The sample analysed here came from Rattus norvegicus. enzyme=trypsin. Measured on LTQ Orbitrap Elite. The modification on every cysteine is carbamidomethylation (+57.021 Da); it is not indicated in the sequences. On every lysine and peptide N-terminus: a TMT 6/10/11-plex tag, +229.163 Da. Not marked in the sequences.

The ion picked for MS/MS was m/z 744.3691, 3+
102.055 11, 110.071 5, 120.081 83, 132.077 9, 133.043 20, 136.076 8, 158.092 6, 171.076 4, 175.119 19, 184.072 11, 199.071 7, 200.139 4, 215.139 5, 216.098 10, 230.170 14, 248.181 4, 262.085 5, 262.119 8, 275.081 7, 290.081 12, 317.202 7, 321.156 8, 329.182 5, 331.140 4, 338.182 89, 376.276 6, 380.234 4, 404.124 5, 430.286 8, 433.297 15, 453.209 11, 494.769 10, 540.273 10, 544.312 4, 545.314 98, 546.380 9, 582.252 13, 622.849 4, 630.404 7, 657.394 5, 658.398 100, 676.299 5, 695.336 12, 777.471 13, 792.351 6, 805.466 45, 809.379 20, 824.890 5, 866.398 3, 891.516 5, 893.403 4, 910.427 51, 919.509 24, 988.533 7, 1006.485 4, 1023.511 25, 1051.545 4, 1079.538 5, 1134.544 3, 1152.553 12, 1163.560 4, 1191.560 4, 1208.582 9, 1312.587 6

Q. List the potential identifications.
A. {"SLDLFNCEITNLEDYR": "99%"}

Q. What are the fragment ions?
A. b4 at 658.398; b3 at 545.314; y2 at 338.182; immonium F at 120.081; y7 at 910.427; b5 at 805.466; y8 at 1023.511; b6 at 919.509; y6 at 809.379; immonium C(cam) at 133.043; y1 at 175.119; whole tag at 230.170; y4 at 582.252; a5 at 777.471; y5 at 695.336; CE internal at 290.081; y9 at 1152.553; immonium E at 102.055; y3 at 453.209; TN internal at 216.098; b8 at 1208.582; FN internal at 262.119; b2 at 430.286; immonium Y at 136.076; y2-NH3 at 321.156; NC internal at 275.081; b1 at 317.202; a4 at 630.404; y10 at 1312.587; y1-NH3 at 158.092; y6-NH3 at 792.351; CE-CO internal at 262.085; IT internal at 215.139; b7 at 1079.538; a6 at 891.516; NCE internal at 404.124; ITN internal at 329.182; b8-NH3 at 1191.560; y7-NH3 at 893.403; y8-NH3 at 1006.485; a7 at 1051.545; y9-H2O at 1134.544

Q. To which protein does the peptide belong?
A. Acidic leucine-rich nuclear phosphoprotein 32 family member E (Anp32e, Q5XIE0), residues 117 to 132.

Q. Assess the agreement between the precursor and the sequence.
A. The calculated value is m/z 744.3666, and the resulting error is +3.4 ppm.

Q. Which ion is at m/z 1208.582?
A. The signal at m/z 1208.582 is annotated b8: the first 8 residues (SLDLFNCE), charge 1+.